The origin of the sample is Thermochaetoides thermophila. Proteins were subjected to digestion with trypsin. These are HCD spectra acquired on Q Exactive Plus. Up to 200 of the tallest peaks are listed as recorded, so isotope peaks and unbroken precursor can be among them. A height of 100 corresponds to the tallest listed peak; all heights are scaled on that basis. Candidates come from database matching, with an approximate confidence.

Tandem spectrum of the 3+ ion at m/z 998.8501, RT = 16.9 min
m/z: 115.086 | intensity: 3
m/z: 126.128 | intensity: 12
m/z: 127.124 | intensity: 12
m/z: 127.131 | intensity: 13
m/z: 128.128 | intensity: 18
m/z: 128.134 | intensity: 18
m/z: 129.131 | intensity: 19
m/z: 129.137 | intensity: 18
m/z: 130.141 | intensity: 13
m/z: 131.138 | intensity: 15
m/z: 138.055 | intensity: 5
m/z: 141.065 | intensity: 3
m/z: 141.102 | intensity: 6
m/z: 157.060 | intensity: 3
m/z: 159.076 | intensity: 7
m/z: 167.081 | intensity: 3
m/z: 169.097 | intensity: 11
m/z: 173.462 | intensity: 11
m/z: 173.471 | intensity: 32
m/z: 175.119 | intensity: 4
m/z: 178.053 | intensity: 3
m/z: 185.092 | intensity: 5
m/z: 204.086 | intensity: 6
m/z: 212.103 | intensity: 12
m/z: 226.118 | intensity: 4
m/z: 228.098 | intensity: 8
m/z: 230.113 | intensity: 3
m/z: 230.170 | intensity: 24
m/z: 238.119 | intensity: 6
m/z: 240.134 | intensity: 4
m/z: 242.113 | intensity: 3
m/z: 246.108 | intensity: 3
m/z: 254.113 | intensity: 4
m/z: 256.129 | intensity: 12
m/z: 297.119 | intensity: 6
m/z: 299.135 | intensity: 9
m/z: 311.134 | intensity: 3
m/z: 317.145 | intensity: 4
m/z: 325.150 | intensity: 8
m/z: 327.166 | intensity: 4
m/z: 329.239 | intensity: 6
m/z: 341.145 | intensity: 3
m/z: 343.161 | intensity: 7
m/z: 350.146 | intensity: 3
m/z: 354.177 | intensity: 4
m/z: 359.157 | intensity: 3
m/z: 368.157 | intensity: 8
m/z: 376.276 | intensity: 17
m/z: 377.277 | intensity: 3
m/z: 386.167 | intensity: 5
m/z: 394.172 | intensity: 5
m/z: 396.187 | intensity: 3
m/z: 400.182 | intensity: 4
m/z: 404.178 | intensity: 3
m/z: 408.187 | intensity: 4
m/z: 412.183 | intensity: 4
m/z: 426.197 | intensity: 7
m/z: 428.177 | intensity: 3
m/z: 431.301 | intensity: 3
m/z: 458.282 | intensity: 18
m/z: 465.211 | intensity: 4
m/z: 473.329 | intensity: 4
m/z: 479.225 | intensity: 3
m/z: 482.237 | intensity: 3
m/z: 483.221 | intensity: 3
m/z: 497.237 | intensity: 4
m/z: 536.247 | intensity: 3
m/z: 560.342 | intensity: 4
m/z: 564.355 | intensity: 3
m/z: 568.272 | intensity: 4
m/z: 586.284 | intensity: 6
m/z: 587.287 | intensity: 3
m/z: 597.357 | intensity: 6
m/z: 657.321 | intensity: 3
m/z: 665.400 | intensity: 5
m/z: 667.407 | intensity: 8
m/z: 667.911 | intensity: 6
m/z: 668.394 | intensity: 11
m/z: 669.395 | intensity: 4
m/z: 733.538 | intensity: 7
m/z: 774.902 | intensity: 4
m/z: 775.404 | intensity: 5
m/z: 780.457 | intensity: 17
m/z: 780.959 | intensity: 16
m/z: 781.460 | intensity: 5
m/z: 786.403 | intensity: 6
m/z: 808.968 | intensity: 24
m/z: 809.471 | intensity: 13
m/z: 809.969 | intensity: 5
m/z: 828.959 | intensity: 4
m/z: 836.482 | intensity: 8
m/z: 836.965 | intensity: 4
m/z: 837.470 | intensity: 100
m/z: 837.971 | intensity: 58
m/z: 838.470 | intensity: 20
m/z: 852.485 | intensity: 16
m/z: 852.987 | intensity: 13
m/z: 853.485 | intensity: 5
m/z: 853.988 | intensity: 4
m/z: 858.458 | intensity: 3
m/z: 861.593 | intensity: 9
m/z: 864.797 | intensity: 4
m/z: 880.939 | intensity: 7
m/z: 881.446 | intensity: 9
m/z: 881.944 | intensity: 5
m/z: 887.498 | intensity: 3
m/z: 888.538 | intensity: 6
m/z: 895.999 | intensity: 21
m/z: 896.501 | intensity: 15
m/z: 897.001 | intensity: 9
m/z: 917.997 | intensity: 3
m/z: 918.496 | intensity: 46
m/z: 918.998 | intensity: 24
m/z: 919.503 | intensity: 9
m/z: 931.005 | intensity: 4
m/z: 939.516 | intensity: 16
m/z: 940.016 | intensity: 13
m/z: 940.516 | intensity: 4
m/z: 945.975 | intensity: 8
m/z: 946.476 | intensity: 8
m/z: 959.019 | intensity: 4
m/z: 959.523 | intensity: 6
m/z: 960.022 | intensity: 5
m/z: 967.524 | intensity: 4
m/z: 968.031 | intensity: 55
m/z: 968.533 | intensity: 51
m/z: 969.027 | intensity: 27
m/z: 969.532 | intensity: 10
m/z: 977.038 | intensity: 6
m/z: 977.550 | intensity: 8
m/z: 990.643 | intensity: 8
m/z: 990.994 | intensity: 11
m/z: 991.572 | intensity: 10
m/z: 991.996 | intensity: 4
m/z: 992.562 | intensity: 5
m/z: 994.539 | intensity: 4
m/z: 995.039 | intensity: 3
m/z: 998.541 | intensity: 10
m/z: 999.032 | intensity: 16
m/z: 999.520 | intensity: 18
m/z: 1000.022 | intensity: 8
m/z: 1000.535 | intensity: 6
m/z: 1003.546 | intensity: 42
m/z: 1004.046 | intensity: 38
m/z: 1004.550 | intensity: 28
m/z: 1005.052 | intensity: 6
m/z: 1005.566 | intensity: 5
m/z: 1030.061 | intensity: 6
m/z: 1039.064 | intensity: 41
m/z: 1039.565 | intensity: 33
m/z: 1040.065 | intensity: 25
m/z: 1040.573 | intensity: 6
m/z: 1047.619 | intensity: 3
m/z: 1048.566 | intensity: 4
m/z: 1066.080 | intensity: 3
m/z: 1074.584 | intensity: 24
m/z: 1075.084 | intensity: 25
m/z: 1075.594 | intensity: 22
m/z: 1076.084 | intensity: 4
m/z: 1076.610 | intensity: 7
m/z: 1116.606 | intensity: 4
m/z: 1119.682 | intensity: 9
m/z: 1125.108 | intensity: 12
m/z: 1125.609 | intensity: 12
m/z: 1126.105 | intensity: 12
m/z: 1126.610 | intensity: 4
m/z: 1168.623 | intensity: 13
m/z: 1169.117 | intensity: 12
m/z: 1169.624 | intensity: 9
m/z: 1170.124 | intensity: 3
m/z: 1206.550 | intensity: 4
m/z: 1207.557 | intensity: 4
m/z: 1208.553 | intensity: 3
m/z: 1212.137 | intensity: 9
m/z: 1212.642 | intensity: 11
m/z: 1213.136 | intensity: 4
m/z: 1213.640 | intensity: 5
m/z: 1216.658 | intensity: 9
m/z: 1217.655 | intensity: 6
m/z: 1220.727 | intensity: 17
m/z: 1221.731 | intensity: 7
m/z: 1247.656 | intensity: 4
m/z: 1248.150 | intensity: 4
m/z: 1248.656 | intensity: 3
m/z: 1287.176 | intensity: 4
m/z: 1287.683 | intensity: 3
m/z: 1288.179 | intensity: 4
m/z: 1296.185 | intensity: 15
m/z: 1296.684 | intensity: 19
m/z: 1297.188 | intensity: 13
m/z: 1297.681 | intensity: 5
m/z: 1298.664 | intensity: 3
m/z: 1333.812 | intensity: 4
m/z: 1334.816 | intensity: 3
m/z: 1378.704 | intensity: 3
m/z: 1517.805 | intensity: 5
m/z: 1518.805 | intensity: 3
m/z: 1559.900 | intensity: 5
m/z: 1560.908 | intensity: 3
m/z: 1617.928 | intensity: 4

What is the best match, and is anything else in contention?
ASASSPASSTAAAGSSSGPELTEEQK(tmt)K(tmt) (0.99)

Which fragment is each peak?
reporter ion at 126.128, reporter ion at 127.124, reporter ion at 127.131, reporter ion at 128.128, reporter ion at 128.134, reporter ion at 129.131, reporter ion at 129.137, reporter ion at 130.141, reporter ion at 131.138, b(2)-H2O at 141.065, internal PA-CO at 141.102, b(2) at 159.076, internal SP-H2O at 167.081, internal PA at 169.097, internal SP at 185.092, b(3)-H2O at 212.103, internal SAS-H2O at 228.098, b(3) at 230.113, tag ion at 230.170, internal SPA-H2O at 238.119, internal SGP at 242.113, internal SAS at 246.108, internal SPA at 256.129, b(4)-H2O at 299.135, b(4) at 317.145, internal ASSP at 343.161, y(1) at 376.276, y(1) isotope at 377.277, b(5)-H2O at 386.167, b(5) at 404.178, y(3)++ at 431.301, b(6)-H2O at 483.221, y(5)++ at 560.342, y(7)++ at 667.407, y(7)++ isotope at 667.911, y(2) at 733.538, y(9)++ at 780.457, y(9)++ isotope at 780.959, y(9)++ 2nd isotope at 781.460, y(10)++ at 808.968, y(10)++ isotope at 809.471, y(10)++ 2nd isotope at 809.969, y(11)++ at 852.485, y(11)++ isotope at 852.987, y(11)++ 2nd isotope at 853.485, y(11)++ 3rd isotope at 853.988, y(3) at 861.593, y(12)++ at 895.999, y(12)++ isotope at 896.501, y(12)++ 2nd isotope at 897.001, y(13)-NH3++ at 931.005, y(13)++ at 939.516, y(13)++ isotope at 940.016, y(13)++ 2nd isotope at 940.516, y(14)-H2O++ at 959.019, y(14)-NH3++ at 959.523, y(14)-NH3++ isotope at 960.022, y(14)++ at 968.031, y(14)++ isotope at 968.533, y(14)++ 2nd isotope at 969.027, y(14)++ 3rd isotope at 969.532, y(4) at 990.643, y(15)-H2O++ at 994.539, y(15)-H2O++ isotope at 995.039, y(15)++ at 1003.546, y(15)++ isotope at 1004.046, y(15)++ 2nd isotope at 1004.550, y(15)++ 3rd isotope at 1005.052, y(16)-H2O++ at 1030.061, y(16)++ at 1039.064, y(16)++ isotope at 1039.565, y(16)++ 2nd isotope at 1040.065, y(16)++ 3rd isotope at 1040.573, y(17)++ at 1074.584, y(17)++ isotope at 1075.084, y(17)++ 2nd isotope at 1075.594, y(5) at 1119.682, y(18)++ at 1125.108, y(18)++ isotope at 1125.609, y(18)++ 2nd isotope at 1126.105, y(18)++ 3rd isotope at 1126.610, y(19)++ at 1168.623, y(19)++ isotope at 1169.117, y(19)++ 2nd isotope at 1169.624, y(19)++ 3rd isotope at 1170.124, y(20)++ at 1212.137, y(20)++ isotope at 1212.642, y(20)++ 2nd isotope at 1213.136, y(20)++ 3rd isotope at 1213.640, y(6) at 1220.727, y(6) isotope at 1221.731, y(21)++ at 1247.656, y(21)++ isotope at 1248.150, y(21)++ 2nd isotope at 1248.656, y(22)-H2O++ at 1287.176, y(22)-H2O++ isotope at 1287.683, y(22)-H2O++ 2nd isotope at 1288.179, y(22)++ at 1296.185, y(22)++ isotope at 1296.684, y(22)++ 2nd isotope at 1297.188, y(22)++ 3rd isotope at 1297.681, y(7) at 1333.812, y(7) isotope at 1334.816, y(9) at 1559.900, y(9) isotope at 1560.908

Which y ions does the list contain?
y1, y2, y3, y4, y5, y6, y7, y9, y10, y11, y12, y13, y14, y15, y16, y17, y18, y19, y20, y21 and y22.